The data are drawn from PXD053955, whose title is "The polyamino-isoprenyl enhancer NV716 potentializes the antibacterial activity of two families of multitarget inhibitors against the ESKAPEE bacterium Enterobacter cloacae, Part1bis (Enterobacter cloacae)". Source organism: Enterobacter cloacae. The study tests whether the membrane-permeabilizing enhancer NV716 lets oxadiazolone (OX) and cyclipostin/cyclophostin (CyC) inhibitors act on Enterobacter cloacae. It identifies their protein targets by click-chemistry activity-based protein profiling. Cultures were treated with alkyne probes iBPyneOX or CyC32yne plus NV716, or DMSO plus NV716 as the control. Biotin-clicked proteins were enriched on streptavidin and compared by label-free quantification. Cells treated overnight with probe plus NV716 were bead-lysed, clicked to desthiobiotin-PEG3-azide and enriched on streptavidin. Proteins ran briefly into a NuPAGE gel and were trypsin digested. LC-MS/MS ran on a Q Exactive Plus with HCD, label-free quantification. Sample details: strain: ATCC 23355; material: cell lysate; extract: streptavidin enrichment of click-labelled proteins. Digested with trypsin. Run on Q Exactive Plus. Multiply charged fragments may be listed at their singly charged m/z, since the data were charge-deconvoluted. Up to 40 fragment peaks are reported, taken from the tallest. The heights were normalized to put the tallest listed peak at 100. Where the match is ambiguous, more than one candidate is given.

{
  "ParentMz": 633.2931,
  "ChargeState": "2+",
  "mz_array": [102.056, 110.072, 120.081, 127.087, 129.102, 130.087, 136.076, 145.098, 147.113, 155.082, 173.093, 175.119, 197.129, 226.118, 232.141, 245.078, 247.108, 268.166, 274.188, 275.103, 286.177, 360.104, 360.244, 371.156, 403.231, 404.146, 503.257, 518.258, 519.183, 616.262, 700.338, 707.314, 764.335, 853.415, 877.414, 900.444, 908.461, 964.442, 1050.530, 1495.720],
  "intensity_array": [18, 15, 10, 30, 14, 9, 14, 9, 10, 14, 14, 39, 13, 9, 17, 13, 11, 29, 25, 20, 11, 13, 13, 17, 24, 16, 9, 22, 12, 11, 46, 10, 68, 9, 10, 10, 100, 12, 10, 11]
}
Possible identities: {"ATESIGGM(+15.99)GVDGR": 0.99}
Modified residues: oxidation on M8; Formula: C49H84N16O21S; Calculated monoisotopic mass: 1264.5718 Da; Precursor error: -0.1 ppm; Bonds covered: 8 of 12; Measured neutral mass: 1264.572 Da; Specificity: one end was not made by the enzyme; Order not fixed by the main ion series: A1-T2, G7-M8, G9-D11
Annotation:
y1: 175.119
y2: 232.141
y5: 503.257
y7: 707.314
y8: 764.335
y9: 877.414
y10: 964.442
b2: 173.093
y8-CH4SO: 700.338
b2-H2O: 155.082
b4-H2O: 371.156
a2: 145.098
imm E: 102.056